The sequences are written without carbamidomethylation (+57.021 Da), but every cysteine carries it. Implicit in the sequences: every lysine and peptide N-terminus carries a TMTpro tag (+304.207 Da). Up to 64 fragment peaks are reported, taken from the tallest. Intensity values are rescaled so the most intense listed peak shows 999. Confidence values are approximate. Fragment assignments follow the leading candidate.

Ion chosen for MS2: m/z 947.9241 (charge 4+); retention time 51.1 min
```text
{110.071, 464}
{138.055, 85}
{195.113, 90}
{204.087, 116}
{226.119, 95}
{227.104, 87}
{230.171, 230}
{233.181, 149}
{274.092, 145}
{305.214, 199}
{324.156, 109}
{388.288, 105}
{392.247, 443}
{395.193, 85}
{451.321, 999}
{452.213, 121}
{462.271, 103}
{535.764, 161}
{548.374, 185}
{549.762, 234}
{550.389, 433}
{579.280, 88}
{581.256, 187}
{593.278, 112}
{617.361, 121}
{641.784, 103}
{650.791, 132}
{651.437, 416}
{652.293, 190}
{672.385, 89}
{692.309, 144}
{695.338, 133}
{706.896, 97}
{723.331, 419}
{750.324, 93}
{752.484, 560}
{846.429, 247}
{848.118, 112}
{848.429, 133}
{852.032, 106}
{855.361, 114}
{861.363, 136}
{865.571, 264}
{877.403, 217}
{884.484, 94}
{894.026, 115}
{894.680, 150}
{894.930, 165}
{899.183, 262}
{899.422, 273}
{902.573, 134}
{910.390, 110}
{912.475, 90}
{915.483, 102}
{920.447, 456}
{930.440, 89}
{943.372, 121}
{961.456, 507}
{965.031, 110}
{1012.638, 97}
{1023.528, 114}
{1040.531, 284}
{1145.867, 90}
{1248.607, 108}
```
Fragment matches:
451.321 y(1)
550.389 y(2)
651.437 y(3)
752.484 y(4)
865.571 y(5)
1012.638 y(6)
884.484 y(12)²⁺
392.247 b(1)
617.361 b(3)
846.429 b(5)
961.456 b(6)
549.762 b(7)²⁺
593.278 b(8)²⁺
650.791 b(9)²⁺
641.784 b(9)-H2O²⁺
692.309 b(10)-H3PO4²⁺
226.119 int PQ
110.071 imm. H
305.214 cleaved tag
Candidates, best first:
  SPQNDDHSDT(+79.97)DS(+79.97)EENRDNQQFLTTVK - highly likely, 85%
  SPQNDDHS(+79.97)DTDS(+79.97)EENRDNQQFLTTVK - less likely, 15%
The fragments leave the site open.
Chemical formula: C137[13C]14H238N40[15N]4O65P2; Calculated mass: 3787.6497 Da; Mass error: +4.6 ppm; Source protein: Poly(ADP-ribose) glycohydrolase (PARG, Q86W56); Position in protein: 190-215; Protein's organism: Homo sapiens; Stretches of unproven order: P2-Q3, N4-D5, T10-E14, N15-Q20

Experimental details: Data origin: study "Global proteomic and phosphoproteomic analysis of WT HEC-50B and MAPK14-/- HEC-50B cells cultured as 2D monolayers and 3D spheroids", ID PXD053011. Organism of origin: Homo sapiens. Recorded for this sample: strain: HEC-50B; material: cells; time: 12 days culture; extract: phosphopeptides (Fe-NTA enrichment); mixed conditions: wild type and MAPK14 knockout, 2D monolayer and 3D spheroid; fraction: 2. For digestion, trypsin was used. MS/MS on Orbitrap Exploris 480, fragmentation by HCD.